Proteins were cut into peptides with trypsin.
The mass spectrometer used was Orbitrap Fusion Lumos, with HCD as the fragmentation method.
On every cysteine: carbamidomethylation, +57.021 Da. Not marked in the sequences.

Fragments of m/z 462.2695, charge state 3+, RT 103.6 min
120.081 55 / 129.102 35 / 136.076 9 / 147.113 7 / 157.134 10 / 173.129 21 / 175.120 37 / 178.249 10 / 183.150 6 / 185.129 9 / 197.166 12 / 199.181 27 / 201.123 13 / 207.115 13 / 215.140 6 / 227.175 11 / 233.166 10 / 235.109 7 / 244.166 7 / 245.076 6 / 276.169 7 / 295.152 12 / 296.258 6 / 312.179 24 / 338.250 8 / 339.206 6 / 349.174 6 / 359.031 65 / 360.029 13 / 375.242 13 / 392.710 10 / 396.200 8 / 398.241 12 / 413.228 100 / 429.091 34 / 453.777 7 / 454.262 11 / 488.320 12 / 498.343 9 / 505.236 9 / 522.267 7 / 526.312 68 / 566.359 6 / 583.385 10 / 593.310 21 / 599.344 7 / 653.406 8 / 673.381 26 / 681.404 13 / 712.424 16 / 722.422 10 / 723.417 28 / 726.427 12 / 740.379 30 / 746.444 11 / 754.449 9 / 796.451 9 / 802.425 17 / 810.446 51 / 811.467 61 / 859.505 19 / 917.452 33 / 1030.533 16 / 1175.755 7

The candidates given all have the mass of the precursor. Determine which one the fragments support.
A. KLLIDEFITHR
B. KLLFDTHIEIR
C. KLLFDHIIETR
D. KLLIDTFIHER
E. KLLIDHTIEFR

A
b and y ions that find a matching peak: 12 for A, 2 for B, 3 for C, 5 for D and 5 for E.

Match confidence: confident
Ion assignments:
175.12	y(1)
312.18	y(2)
413.23	y(3)
207.12	y(3)^2+
526.31	y(4)
673.38	y(5)
802.43	y(6)
917.45	y(7)
1030.53	y(8)
583.39	b(5)
712.42	b(6)
859.51	b(7)
295.15	y(2)-NH3
396.20	y(3)-NH3
392.71	y(6)-H2O^2+
566.36	b(5)-NH3
199.18	int. LL-CO
215.14	int. IT
227.18	int. LL
245.08	int. DE
120.08	imm F